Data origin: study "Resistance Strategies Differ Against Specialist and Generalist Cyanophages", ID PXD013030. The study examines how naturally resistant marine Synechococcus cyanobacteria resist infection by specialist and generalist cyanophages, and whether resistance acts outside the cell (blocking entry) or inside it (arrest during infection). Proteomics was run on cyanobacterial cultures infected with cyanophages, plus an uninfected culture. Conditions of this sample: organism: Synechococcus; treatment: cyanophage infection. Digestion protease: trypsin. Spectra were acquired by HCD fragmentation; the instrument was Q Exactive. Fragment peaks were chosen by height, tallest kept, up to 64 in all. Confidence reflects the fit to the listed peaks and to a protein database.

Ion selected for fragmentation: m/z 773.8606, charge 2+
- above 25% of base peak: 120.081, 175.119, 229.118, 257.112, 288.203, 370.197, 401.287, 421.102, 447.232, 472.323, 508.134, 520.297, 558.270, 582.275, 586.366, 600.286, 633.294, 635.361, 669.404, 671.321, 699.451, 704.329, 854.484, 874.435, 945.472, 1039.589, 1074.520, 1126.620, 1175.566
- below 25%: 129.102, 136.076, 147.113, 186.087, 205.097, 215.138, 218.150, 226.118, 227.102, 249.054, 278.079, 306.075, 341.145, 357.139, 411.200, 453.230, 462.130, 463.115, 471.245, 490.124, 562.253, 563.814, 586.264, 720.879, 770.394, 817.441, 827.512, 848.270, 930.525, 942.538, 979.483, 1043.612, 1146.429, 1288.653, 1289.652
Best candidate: C[Trioxidation]PGDSPDQLNALIR
Chance of being right: 85%
Alternative assignments: something unlisted [15%]
Modified residues: trioxidation on C1
Share of listed intensity explained: 44%
Cleavages seen: 12 of 13
Observed mass: 1545.707 Da
Labelled peaks: 175.119 = y1, 1039.589 = y9, 586.366 = y5, 288.203 = y2, 421.102 = b4, 472.323 = y4, 699.451 = y6, 401.287 = y3, 508.134 = b5, 1126.620 = y10, 520.297 = y9²⁺, 249.054 = b2, 357.139 = int PGDS, 563.814 = y10²⁺, 490.124 = b5-H2O, 827.512 = y7, 341.145 = int PDQ, 306.075 = b3, 942.538 = y8, 848.270 = b8, 278.079 = a3, 1146.429 = b11, 186.087 = int NA